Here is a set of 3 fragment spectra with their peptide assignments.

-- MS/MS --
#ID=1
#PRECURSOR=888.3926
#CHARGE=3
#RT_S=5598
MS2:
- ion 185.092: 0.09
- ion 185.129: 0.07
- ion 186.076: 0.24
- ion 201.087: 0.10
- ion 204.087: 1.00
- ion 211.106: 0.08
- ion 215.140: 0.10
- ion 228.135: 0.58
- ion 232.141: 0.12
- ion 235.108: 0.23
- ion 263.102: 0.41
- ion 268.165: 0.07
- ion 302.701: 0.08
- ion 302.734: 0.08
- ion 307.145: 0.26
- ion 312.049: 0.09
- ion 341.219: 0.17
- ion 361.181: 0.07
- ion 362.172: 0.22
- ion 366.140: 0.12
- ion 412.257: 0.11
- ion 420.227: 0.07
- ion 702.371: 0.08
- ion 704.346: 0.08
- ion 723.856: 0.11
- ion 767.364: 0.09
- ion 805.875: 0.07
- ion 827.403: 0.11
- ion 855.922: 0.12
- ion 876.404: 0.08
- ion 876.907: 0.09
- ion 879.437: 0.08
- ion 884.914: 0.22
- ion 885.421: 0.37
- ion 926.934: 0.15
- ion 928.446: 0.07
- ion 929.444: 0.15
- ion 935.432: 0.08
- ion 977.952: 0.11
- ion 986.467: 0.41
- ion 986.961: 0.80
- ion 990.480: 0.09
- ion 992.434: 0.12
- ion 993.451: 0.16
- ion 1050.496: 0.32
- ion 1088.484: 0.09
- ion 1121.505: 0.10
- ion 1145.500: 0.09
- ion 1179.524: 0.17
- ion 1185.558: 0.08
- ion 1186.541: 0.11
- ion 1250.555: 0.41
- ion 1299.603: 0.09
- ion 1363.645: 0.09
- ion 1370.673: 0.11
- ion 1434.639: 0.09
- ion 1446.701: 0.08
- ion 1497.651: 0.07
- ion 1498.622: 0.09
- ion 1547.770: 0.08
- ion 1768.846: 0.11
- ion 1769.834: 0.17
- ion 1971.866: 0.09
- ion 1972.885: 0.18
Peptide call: DFVLNTHYN[+892.3172]GTSLC[+57.0215]K via the M+2 peak
How sure: fairly confident
PTMs: an N-glycan of composition HexNAc2Hex3 on N9 and carbamidomethylation on C14
Protein: Ground-like domain-containing protein (grd-3, Q9TYW7)
Protein positions: 90-104
Taxon: Caenorhabditis elegans
Ions assigned:
186.076 HexNAc-H2O
204.087 HexNAc
235.108 a2
263.102 b2
307.145 y2
362.172 b3
366.140 HexHexNAc
420.227 y3
704.346 y12²⁺
827.403 b7
884.914 Y0²⁺
885.421 Y0²⁺ iso1
986.467 Y1²⁺
986.961 Y1²⁺ iso1
990.480 b8
1768.846 Y0

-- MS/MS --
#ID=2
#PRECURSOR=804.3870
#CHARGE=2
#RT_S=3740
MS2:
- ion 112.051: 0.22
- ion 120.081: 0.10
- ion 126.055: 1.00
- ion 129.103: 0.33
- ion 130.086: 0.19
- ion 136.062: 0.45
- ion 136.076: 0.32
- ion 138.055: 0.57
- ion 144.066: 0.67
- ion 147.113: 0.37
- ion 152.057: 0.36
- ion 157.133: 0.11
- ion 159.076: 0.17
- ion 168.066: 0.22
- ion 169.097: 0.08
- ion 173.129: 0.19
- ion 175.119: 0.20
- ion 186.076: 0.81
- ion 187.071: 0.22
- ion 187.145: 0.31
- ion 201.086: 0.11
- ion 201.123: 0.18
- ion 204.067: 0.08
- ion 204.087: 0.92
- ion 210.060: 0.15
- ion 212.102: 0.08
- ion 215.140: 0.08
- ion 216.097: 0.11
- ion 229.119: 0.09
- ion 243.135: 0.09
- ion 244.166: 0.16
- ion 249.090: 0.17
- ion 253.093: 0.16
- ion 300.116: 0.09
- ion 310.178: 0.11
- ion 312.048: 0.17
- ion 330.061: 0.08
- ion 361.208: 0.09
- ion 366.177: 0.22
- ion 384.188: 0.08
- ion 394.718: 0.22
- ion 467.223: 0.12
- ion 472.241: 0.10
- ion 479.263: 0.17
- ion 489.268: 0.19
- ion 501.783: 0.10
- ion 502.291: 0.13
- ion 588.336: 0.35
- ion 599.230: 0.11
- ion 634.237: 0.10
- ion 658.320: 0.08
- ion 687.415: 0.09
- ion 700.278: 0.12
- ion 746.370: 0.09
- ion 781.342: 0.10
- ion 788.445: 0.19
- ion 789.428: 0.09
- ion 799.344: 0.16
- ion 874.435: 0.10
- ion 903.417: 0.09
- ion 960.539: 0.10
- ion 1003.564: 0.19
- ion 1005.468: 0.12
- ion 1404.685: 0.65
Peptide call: DAEETATVVQVDK, carrying O-linked sugar of composition HexNAc1 (+203.079 Da) at an undetermined site
How sure: fairly confident
Ions assigned:
129.103 y1-H2O
130.086 y1-NH3
138.055 HexNAc fragment
144.066 HexNAc fragment
147.113 y1
159.076 a2
168.066 HexNAc-2H2O
173.129 internal-TV-CO
186.076 HexNAc-H2O
187.071 b2
201.086 internal-AE
201.123 internal-TV
204.087 HexNAc
361.208 y3
472.241 y4-NH3
489.268 y4
588.336 y5
599.230 b6-H2O
700.278 b7-H2O
788.445 y7
799.344 b8-H2O
960.539 y9
1404.685 Y0

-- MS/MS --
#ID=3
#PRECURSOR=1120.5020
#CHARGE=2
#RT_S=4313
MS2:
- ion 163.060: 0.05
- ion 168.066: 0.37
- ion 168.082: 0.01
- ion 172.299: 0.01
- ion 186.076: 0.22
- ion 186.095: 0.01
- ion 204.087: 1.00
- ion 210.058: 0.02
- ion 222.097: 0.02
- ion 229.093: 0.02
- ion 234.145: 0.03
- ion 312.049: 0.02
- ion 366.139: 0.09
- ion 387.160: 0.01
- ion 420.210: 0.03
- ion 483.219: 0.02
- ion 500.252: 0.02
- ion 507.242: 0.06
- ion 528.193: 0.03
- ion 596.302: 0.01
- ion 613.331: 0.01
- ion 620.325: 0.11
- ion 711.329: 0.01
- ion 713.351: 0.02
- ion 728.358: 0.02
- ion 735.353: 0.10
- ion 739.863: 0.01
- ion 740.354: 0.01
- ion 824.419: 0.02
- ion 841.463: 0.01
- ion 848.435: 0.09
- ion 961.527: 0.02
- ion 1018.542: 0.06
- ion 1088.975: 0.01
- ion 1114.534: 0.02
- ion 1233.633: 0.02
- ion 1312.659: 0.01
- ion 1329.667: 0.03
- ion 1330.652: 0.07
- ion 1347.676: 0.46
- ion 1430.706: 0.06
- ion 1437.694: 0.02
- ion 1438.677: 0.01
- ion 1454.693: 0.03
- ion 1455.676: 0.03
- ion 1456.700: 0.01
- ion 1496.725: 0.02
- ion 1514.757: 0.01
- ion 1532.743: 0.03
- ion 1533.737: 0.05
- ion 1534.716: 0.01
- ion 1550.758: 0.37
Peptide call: N[+892.3172]NTGIIDLSGESK
How sure: fairly confident
PTMs: an N-glycan of composition HexNAc2Hex3 on N1
Protein: Uncharacterized protein C44B7.5 (C44B7.5, Q18594)
Protein positions: 197-209
Taxon: Caenorhabditis elegans
Ions assigned:
168.066 HexNAc-2H2O
186.076 HexNAc-H2O
204.087 HexNAc
229.093 b2
234.145 y2
366.139 HexHexNAc
387.160 b4
420.210 y4
483.219 b5-NH3
500.252 b5
507.242 y5
528.193 Hex2HexNAc
596.302 b6-NH3
613.331 b6
620.325 y6
711.329 b7-NH3
728.358 b7
735.353 y7
824.419 b8-NH3
848.435 y8
961.527 y9
1018.542 y10
1114.534 b11
1233.633 y12
1347.676 Y0
1550.758 Y1

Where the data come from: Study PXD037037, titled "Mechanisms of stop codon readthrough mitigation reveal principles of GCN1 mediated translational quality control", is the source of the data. Species in the dataset: Caenorhabditis elegans and Homo sapiens. Digested with trypsin. Setup: Q Exactive HF, HCD.